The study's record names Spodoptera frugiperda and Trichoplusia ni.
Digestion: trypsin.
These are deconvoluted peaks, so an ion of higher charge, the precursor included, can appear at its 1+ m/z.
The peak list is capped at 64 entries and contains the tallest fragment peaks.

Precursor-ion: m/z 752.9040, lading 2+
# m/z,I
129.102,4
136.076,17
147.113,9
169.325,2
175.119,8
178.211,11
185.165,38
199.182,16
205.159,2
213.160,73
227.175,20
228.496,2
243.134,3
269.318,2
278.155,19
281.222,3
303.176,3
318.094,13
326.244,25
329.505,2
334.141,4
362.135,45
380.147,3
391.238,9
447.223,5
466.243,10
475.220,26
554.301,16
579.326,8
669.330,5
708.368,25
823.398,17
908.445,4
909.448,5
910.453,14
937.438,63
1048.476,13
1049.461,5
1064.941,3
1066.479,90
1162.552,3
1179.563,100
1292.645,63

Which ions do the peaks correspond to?
| m/z | ion |
|---|---|
| 175.12 | y1 +R |
| 303.18 | y2 +Q |
| 466.24 | y3 +Y |
| 579.33 | y4 +L |
| 708.37 | y5 +E |
| 823.40 | y6 +D |
| 937.44 | y7 +N |
| 1066.48 | y8 +E |
| 1179.56 | y9 +L |
| 1292.65 | y10 +L |
| 213.16 | b2 +VL |
| 326.24 | b3 +L |
| 1048.48 | y8-H2O |
| 1049.46 | y8-NH3 |
| 909.45 | b8-NH3 |
| 185.17 | a2 |
| 199.18 | internal-LL-CO |
| 227.18 | internal-LL |
| 243.13 | internal-LE |
| 136.08 | imm(Y) |

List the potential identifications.
#1 VLLLENDELYQR (99%)

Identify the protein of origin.
Tubulin-specific chaperone C isoform X2 (LOC113497281, A0A7E5VW48, Trichoplusia ni), residues 229 to 240.

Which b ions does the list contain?
b2 and b3.